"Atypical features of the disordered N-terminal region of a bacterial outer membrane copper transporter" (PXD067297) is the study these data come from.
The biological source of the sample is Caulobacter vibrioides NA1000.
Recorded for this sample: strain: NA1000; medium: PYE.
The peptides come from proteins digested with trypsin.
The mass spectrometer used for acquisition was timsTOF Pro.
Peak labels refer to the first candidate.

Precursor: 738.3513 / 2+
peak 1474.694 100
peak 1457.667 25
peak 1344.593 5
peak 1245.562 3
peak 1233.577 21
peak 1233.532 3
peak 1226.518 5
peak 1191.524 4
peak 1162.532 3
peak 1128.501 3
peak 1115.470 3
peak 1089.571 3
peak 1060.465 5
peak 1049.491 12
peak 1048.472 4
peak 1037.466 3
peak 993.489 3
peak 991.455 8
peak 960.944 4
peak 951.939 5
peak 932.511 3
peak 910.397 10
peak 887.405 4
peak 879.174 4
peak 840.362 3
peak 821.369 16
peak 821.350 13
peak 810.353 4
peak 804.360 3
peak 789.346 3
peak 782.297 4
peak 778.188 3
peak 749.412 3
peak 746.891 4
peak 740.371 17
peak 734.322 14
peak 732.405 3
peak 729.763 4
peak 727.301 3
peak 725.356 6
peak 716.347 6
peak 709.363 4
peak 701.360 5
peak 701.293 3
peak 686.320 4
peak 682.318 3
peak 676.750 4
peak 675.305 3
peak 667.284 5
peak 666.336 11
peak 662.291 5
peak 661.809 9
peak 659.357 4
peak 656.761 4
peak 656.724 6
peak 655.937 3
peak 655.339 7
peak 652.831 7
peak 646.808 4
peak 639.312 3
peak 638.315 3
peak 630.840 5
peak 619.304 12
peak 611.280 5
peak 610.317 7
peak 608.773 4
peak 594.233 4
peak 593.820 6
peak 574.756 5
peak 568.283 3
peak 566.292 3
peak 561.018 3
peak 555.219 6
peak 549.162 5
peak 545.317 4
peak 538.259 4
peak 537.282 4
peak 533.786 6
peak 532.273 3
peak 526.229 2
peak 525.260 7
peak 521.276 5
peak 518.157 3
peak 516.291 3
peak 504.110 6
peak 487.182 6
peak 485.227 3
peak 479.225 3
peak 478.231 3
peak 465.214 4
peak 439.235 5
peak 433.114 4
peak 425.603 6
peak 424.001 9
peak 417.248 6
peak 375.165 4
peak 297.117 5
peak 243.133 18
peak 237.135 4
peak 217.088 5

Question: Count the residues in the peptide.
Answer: Residue count: 14.

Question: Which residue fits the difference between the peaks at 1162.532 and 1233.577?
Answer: The spacing comes out at 71.045. That corresponds to alanine (A), residue mass 71.037.

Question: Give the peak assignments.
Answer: {"1233.577": "y12+", "243.133": "b2+", "821.369": "y7+", "734.322": "y6+", "619.304": "y5+", "991.455": "y9+", "655.339": "b7+", "725.356": "b8-NH3+", "417.248": "y3+", "1344.593": "y13-H2O+", "608.773": "y12-NH3++", "1048.472": "y10+", "485.227": "b5+", "840.362": "b9-NH3+", "532.273": "y4+", "638.315": "b7-NH3+", "1162.532": "y11+"}

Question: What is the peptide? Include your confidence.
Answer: IQ[Deamidated]ANGGLSDSDIER
Confidence: probable, 95%

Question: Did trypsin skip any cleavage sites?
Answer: None.

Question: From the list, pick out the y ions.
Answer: y3, y4, y5, y6, y7, y9, y10, y11 and y12.